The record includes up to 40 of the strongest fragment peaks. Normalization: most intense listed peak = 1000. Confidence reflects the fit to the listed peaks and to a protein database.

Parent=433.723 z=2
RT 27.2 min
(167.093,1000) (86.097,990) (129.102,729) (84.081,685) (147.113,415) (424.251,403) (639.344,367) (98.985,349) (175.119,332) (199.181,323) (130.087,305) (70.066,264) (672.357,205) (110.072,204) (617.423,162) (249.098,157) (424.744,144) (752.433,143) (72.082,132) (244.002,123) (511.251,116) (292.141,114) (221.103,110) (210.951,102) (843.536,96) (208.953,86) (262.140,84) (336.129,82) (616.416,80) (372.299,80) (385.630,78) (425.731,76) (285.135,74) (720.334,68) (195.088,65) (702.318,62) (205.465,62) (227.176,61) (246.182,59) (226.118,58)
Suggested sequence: (+57.02)-HPELADK (probable)
Mods: carbamidomethylation on the N-terminus
Elemental formula: C37H59N11O13
Calculated monoisotopic mass: 865.4294 Da
Matched intensity: 57%
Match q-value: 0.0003
Measured neutral mass: 865.431 Da
Order not shown by the fragments: E3-A5
What each peak is:
y1 +K 147.11
y2 +D 262.14
y6 672.36
b1 +(+57.02)-H 195.09
b2 +P 292.14
b6 720.33
y1-18 129.10
y1-17 130.09
b6-18 702.32
a1 167.09
immonium P 70.07
immonium K-17 84.08
immonium L/I 86.10
immonium H 110.07

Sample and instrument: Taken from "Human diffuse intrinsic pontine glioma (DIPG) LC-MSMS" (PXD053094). The sample comes from Homo sapiens. Sample details: material: anti-Flag immunoprecipitate from whole-cell lysate; extract: Flag affinity pull-down, SDS-PAGE gel bands. Proteins were proteolysed with trypsin. Fragmentation: HCD; instrument: Q Exactive HF.